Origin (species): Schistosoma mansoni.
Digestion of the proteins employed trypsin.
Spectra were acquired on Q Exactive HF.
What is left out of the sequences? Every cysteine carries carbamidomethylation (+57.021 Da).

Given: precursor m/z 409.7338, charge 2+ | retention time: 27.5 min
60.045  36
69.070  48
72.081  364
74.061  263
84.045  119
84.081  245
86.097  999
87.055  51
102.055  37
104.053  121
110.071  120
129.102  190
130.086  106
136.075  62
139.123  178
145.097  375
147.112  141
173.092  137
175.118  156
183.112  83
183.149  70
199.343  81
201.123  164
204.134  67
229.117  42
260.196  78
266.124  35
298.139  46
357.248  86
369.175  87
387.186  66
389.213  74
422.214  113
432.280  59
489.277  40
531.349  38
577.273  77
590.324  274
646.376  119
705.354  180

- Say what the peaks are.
  147.112 is y1 +K; 260.196 is y2 +L; 432.280 is y4 +TA; 531.349 is y5 +V; 646.376 is y6 +D; 173.092 is b2 +TA; 387.186 is b4 +DV; 129.102 is y1-H2O; 130.086 is y1-NH3; 369.175 is b4-H2O; 74.061 is a1; 145.097 is a2; 183.112 is int. VT-H2O; 201.123 is int. VT; 72.081 is imm V; 84.081 is imm K-NH3; 86.097 is imm L/I

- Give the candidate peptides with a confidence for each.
  #1 TADVTALK, almost certain